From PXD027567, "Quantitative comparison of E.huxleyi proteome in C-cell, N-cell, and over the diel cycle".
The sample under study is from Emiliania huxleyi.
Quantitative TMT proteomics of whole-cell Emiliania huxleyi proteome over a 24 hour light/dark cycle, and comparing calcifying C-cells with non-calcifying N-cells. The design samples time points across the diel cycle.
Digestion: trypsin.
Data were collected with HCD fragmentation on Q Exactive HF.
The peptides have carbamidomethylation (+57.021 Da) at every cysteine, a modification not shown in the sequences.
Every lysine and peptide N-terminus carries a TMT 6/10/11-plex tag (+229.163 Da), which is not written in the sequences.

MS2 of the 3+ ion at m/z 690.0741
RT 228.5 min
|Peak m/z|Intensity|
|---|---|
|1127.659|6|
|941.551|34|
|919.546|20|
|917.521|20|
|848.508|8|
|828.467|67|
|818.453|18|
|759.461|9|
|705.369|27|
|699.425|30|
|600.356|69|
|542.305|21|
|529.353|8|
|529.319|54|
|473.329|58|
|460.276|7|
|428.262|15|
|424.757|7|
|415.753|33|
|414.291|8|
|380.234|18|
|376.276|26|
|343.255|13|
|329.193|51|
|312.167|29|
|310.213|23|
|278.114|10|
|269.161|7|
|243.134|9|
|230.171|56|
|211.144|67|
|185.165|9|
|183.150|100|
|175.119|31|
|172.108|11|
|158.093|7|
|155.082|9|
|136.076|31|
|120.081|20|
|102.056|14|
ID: IADAVELPIVLYNVPGR, 99%
Monoisotopic mass: 2067.1931 Da
Matched intensity: 77%
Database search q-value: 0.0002
Measured neutral mass: 2067.200 Da
Fragment annotation: 102.056 imm(E), 136.076 imm(Y), 155.082 internal-PG, 158.093 y1-NH3, 175.119 y1, 183.150 internal-LP-CO, 211.144 internal-LP, 230.171 tag ion, 243.134 internal-EL, 278.114 internal-YN, 310.213 internal-PIV, 312.167 y3-NH3, 329.193 y3, 343.255 b1, 414.291 b2, 428.262 y4, 529.319 b3, 542.305 y5, 600.356 b4, 699.425 b5, 705.369 y6, 818.453 y7, 828.467 b6, 917.521 y8, 941.551 b7, 1127.659 y10